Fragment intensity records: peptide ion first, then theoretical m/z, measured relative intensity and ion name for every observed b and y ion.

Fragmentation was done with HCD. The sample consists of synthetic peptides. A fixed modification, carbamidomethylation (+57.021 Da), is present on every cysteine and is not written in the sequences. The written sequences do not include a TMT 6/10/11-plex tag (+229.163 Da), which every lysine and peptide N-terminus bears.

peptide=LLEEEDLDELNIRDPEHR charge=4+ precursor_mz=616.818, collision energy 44
(175.119, 61) y1
(312.178, 61) y2
(343.254, 93) b1
(441.220, 2) y3
(456.338, 78) b2
(461.746, 2) y7²⁺
(518.768, 2) y8²⁺
(538.273, 100) y4
(541.269, 1) y13³⁺
(575.310, 6) y9²⁺
(585.381, 76) b3
(639.831, 7) y10²⁺
(653.300, 4) y5
(697.345, 7) y11²⁺
(714.424, 39) b4
(753.887, 2) y12²⁺
(843.466, 11) b5
(922.485, 3) y7
(958.493, 29) b6
(1012.523, 2) b15²⁺

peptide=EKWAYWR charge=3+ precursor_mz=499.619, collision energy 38
(175.119, 63) y1
(358.739, 14) b2²⁺
(359.213, 12) b1
(361.198, 8) y2
(451.779, 28) b3²⁺
(487.297, 100) b4²⁺
(524.262, 9) y3
(568.829, 65) b5²⁺
(569.822, 34) y6²⁺
(595.299, 12) y4
(661.869, 21) b6²⁺
(781.378, 8) y5
(973.587, 3) b4

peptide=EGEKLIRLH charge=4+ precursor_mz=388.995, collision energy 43
(156.077, 100) y1
(269.161, 15) y2
(359.213, 41) b1
(416.234, 67) b2
(425.262, 17) y3
(451.771, 30) b4²⁺
(504.848, 3) y6²⁺
(508.313, 5) b5²⁺
(538.346, 23) y4
(545.277, 28) b3
(564.855, 4) b6²⁺
(597.880, 2) y8²⁺
(651.430, 12) y5

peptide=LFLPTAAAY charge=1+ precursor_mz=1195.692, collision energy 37
(253.118, 1) y2
(343.254, 59) b1
(490.323, 100) b2
(593.293, 2) y6
(603.407, 46) b3
(700.460, 3) b4
(801.507, 8) b5
(872.544, 7) b6
(943.581, 4) b7
(1014.619, 1) b8

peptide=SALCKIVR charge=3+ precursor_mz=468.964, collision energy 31
(175.119, 84) y1
(274.187, 3) y2
(317.202, 5) b1
(372.768, 2) y4²⁺
(388.239, 12) b2
(452.784, 4) y5²⁺
(501.323, 10) b3
(509.326, 10) y6²⁺
(509.810, 86) b5²⁺
(544.844, 12) y7²⁺
(566.352, 95) b6²⁺
(615.886, 100) b7²⁺
(661.354, 2) b4
(904.560, 1) y5

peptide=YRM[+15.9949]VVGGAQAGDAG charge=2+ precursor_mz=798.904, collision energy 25
(147.076, 1) y2
(390.162, 3) y5
(393.234, 1) b1
(518.221, 2) y6
(540.297, 1) b8²⁺
(604.326, 10) b9²⁺
(639.845, 16) b10²⁺
(668.356, 8) b11²⁺
(703.301, 3) y9
(725.869, 100) b12²⁺
(761.388, 31) b13²⁺
(795.438, 2) b4
(802.369, 1) y10
(894.507, 4) b5
(1079.587, 2) b8
(1207.646, 2) b9
(1278.683, 1) b10